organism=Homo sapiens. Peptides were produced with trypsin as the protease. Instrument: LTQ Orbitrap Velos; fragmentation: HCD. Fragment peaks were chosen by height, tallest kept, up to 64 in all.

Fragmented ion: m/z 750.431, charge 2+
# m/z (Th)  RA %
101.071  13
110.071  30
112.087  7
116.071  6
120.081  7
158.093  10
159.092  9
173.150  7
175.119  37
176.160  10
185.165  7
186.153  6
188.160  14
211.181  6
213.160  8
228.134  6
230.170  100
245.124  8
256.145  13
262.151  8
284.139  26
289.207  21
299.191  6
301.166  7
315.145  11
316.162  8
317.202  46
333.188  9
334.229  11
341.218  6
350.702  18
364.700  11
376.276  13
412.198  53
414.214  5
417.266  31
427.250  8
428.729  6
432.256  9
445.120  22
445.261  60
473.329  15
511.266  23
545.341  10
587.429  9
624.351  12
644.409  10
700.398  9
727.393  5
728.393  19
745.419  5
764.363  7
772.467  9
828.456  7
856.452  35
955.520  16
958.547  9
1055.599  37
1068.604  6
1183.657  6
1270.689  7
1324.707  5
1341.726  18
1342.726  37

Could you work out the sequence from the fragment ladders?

The precursor at m/z 750.431, charge 2+, has a neutral mass of 1498.847 Da.

y series | from C-terminus | start H2O + H+ (19.018):
y1 175.119: +156.101 = R
y2 262.151: +87.032 = S
y3 333.188: +71.037 = A
y4 432.256: +99.068 = V
y5 545.341: +113.085 = L/I
y6 644.409: +99.068 = V
y7 772.467: +128.058 = Q
y8 958.547: +186.080 = W
y9 1055.599: +97.052 = P
y10 1183.657: +128.058 = Q
Delta (MH+ - last y): 316.20 = S with the terminal +229.16

b ions in order from the N-terminus, measured from a proton (1.007):
b1 317.202: +316.195 = S with the terminal +229.16
b2 445.261: +128.059 = Q
b4 728.393: +283.132 = a gap, perhaps P + W
b5 856.452: +128.059 = Q
b6 955.520: +99.068 = V
b7 1068.604: +113.084 = L/I

The matched sequence, (tmt)-SQPWQVLVASR, has a theoretical mass of 1498.846 Da. Caveat: nothing in these steps tells L from I.

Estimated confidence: confident, 99%
Assigned peaks:
175.119 y1
262.151 y2
333.188 y3
432.256 y4
545.341 y5
644.409 y6
772.467 y7
958.547 y8
1055.599 y9
1183.657 y10
317.202 b1
445.261 b2
728.393 b4
856.452 b5
955.520 b6
1068.604 b7
158.093 y1-NH3
245.124 y2-NH3
316.162 y3-NH3
427.250 b2-H2O
289.207 a1
417.266 a2
700.398 a4
828.456 a5
185.165 internal VL-CO
213.160 internal VL
228.134 internal QV
256.145 internal PW-CO
284.139 internal PW
315.145 internal WQ
341.218 internal QVL
412.198 internal QPW
414.214 internal WQV
511.266 internal PWQV
624.351 internal PWQVL
101.071 immonium Q
112.087 immonium R-NH3
159.092 immonium W
230.170 tag ion